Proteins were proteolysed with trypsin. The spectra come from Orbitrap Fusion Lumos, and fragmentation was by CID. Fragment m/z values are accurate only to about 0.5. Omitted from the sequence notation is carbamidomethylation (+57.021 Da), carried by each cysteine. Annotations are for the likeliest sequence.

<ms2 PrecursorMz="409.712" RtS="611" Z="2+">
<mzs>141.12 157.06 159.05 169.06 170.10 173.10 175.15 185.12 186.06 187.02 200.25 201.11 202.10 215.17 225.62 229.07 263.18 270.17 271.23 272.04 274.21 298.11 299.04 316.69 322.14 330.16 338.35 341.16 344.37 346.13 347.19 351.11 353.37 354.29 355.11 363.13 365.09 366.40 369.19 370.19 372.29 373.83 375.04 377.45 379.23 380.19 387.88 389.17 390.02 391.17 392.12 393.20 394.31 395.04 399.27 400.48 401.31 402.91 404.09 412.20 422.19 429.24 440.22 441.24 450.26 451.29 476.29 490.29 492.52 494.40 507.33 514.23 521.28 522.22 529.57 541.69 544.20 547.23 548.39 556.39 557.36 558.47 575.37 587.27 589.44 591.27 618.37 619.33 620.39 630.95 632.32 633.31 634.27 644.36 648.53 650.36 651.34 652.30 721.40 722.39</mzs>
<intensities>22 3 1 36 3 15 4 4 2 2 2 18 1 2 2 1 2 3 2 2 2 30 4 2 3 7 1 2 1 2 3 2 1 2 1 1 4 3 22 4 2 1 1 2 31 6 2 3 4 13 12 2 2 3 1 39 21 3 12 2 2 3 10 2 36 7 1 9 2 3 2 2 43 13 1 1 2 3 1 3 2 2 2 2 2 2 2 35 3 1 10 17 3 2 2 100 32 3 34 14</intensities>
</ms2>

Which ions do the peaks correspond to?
{"y1": 175.15, "y2": 322.14, "y3": 379.23, "y4": 450.26, "y5": 521.28, "y6": 650.36, "y7": 721.40, "b2": 169.06, "b3": 298.11, "b4": 369.19, "b5": 440.22, "y6-H2O": 632.32, "y6-NH3": 633.31, "a2": 141.12, "a3": 270.17, "a4": 341.16, "precursor-H2O^2": 400.48, "b4 13C": 370.19, "y3 13C": 380.19, "b5 13C": 441.24, "y4 13C": 451.29, "y5 13C": 522.22, "y6-NH3 13C": 634.27, "y6 13C": 651.34, "y7 13C": 722.39}

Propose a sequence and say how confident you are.
PAEAAGFR
Estimated confidence: 99%